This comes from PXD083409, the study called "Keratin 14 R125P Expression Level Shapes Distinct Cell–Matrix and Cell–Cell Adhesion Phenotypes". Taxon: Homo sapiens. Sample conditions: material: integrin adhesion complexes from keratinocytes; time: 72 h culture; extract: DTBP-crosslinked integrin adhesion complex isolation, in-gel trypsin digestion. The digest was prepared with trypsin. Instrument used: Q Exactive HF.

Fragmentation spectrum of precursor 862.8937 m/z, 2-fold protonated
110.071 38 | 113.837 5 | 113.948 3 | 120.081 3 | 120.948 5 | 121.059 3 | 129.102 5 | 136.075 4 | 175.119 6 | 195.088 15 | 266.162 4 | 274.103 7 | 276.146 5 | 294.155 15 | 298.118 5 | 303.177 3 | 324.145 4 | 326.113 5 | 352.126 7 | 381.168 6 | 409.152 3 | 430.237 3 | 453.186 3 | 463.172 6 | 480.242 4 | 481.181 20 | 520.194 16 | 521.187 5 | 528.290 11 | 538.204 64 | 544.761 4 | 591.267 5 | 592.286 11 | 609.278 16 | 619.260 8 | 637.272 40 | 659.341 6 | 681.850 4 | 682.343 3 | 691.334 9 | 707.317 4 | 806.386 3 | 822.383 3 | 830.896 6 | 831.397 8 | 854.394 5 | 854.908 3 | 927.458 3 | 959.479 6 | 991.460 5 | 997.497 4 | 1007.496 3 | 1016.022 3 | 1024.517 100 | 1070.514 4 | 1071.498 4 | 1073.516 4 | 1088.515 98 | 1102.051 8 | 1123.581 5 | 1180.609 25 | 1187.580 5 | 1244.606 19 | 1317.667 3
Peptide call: [+42.0106]-DWHGVPGQVDAAM[+15.9949]AGR (leaning)
Fragment assignments: {"immonium H": 110.07, "y1+": 175.12, "int(HG)": 195.09, "int(HGV)": 294.16, "y3+": 303.18, "int(WH)": 324.15, "b2-H2O+": 326.11, "int(WHG)": 381.17, "a3+": 453.19, "b3-H2O+": 463.17, "b3+": 481.18, "b4-H2O+": 520.19, "y6-CH4SO+": 528.29, "b4+": 538.20, "y11++": 544.76, "y6+": 592.29, "a5+": 609.28, "b5-H2O+": 619.26, "b5+": 637.27, "y14-CH4SO++": 659.34, "y14++": 691.33, "y7+": 707.32, "y8+": 806.39, "precursor-CH4SO++": 830.90, "precursor-CH4SO++ isotope": 831.40, "y10-CH4SO+": 927.46, "y10+": 991.46, "y11-CH4SO+": 1024.52, "y11-H2O+": 1070.51, "y11-NH3+": 1071.50, "y11+": 1088.52, "y12-CH4SO+": 1123.58, "y13-CH4SO+": 1180.61, "y12+": 1187.58, "y13+": 1244.61, "y14-CH4SO+": 1317.67}